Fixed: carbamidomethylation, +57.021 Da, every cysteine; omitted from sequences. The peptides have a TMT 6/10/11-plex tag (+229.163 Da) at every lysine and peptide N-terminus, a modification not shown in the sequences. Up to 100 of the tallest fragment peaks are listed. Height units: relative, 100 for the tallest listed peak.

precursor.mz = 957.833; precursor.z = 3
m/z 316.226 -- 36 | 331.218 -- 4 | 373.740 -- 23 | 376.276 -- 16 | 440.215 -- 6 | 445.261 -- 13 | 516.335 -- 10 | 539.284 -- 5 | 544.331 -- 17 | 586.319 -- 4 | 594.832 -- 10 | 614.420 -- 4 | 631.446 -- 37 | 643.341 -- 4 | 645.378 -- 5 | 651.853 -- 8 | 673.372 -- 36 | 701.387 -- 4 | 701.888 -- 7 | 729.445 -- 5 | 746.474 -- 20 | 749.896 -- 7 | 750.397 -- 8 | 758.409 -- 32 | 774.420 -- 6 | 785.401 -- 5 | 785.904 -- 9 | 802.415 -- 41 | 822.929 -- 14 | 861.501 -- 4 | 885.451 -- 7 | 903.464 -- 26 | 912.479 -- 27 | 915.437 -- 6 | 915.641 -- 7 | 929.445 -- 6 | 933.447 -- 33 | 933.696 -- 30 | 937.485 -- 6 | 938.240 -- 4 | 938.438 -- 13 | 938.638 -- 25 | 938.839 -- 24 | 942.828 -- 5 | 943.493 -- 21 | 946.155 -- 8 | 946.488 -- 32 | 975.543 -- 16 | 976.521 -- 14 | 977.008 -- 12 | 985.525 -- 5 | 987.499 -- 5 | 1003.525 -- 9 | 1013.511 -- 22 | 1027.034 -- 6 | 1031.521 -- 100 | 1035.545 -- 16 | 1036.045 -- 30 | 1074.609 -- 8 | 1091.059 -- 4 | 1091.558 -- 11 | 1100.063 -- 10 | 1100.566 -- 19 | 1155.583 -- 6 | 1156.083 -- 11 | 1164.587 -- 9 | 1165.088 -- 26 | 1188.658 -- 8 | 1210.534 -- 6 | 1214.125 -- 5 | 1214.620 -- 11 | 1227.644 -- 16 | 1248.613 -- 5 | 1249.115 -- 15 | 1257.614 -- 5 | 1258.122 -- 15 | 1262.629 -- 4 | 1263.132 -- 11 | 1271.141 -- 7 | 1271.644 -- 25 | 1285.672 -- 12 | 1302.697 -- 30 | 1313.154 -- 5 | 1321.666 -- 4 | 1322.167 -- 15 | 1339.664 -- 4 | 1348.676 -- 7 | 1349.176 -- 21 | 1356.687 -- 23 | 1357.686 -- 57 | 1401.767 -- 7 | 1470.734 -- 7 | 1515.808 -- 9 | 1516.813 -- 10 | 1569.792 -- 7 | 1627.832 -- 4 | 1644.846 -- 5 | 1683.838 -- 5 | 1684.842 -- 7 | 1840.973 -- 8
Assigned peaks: 1031.521 (b7) | 802.415 (b5) | 631.446 (y3) | 316.226 (y3 2+) | 673.372 (b4) | 758.409 (y11 2+) | 1302.697 (y9) | 1036.045 (y16 2+ isotope) | 912.479 (y14-NH3 2+) | 903.464 (b6) | 373.740 (y4 2+) | 1356.687 (b10) | 1013.511 (b7-H2O) | 746.474 (y4) | 1100.566 (y17 2+ isotope) | 544.331 (b3) | 1035.545 (y16 2+) | 1227.644 (b9) | 975.543 (y6) | 376.276 (y1) | 822.929 (y12 2+) | 445.261 (b2) | 1285.672 (y9-NH3) | 1214.620 (y19 2+ isotope) | 1156.083 (y18-NH3 2+) | 1263.132 (y20-NH3 2+ isotope) | 1091.558 (y17-NH3 2+) | 516.335 (a3) | 1100.063 (y17 2+) | 594.832 (y8 2+) | 1516.813 (y11 isotope) | 1515.808 (y11) | 1003.525 (a7) | 1164.587 (y18 2+) | 651.853 (y9 2+) | 750.397 (y11-NH3 2+ isotope) | 1840.973 (y14) | 1188.658 (y8) | 1074.609 (y7) | 1569.792 (b12) | 1470.734 (b11) | 885.451 (b6-H2O) | 1271.141 (y20 2+) | 701.888 (y10 2+ isotope) | 1684.842 (b13 isotope) | 1401.767 (y10) | 749.896 (y11-NH3 2+) | 1027.034 (y16-NH3 2+) | 774.420 (a5) | 440.215 (internal PVEN) | 1155.583 (y18-H2O 2+) | 1644.846 (y12) | 539.284 (internal PVENV) | 645.378 (a4) | 729.445 (y4-NH3) | 1248.613 (b20 2+) | 1214.125 (y19 2+) | 1683.838 (b13) | 643.341 (y9-NH3 2+) | 701.387 (y10 2+) | 331.218 (b1) | 1091.059 (y17-H2O 2+) | 586.319 (y8-NH3 2+) | 1339.664 (b10-NH3) | 1262.629 (y20-NH3 2+) | 861.501 (y5) | 1627.832 (y12-NH3) | 614.420 (y3-NH3)
Best hit: TNVEETQPVENVNNVNDDVRK (prob. 0.99)
Modifications: only the fixed ones; Elemental formula: C114[13C]8H201N33[15N]2O44; Monoisotopic mass: 2870.4776 Da; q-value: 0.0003; From protein: ELM2 domain-containing protein (PF3D7_0108500, Q8I257); Residues: 35-55; Precursor neutral mass: 2870.477 Da

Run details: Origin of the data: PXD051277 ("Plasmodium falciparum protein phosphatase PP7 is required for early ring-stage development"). The sample material stems from Plasmodium falciparum 3D7. Conditions of this sample: strain: 3D7 DiCre PP7-HA:loxP; material: schizonts (saponin-lysed parasite pellet); medium: RPMI 1640 with Albumax II in human erythrocytes; extract: SMOAC phosphopeptide enrichment, basic reversed-phase fractionation; tmt channels: vehicle (DMSO) vs rapamycin-induced PP7 disruption, 5 each; fraction: fraction 4. Protein cleavage by trypsin. Measured on Orbitrap Eclipse (CID).